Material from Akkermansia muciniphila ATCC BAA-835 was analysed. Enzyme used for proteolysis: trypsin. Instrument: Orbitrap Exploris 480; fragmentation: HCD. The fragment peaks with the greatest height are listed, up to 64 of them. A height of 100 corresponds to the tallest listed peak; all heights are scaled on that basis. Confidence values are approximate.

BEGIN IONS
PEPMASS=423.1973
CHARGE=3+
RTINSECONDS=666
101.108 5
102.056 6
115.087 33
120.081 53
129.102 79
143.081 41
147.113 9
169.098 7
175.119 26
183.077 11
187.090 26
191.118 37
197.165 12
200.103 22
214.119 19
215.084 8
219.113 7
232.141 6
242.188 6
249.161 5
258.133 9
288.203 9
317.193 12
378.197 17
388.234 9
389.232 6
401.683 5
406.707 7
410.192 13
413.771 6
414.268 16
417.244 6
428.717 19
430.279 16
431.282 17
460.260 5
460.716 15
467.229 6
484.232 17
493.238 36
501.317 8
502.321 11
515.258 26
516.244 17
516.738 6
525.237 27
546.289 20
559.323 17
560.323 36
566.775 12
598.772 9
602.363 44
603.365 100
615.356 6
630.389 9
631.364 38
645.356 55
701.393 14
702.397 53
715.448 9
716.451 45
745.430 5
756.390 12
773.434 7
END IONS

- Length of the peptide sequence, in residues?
  Length: 10 residues.

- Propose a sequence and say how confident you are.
  AFETPM[+15.9949]DERR [0.99]

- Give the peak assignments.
  immonium F = 120.081; a2 = 191.118; y8-CH4SO++ = 493.238; y8++ = 525.237; y1 = 175.119; y7-CH4SO++ = 428.717; y7++ = 460.716; y6++ = 410.192; y9-CH4SO++ = 566.775; y9++ = 598.772; b2 = 219.113; immonium E = 102.056; y3 = 460.260; y6-NH3++ = 401.683
Probable co-eluting peptide: AAAAELAAR, 2+, precursor 422.24. Ions: b2 = 143.081; b3 = 214.119; y3 = 317.193; y4 = 430.279; y5 = 559.323; y7 = 701.393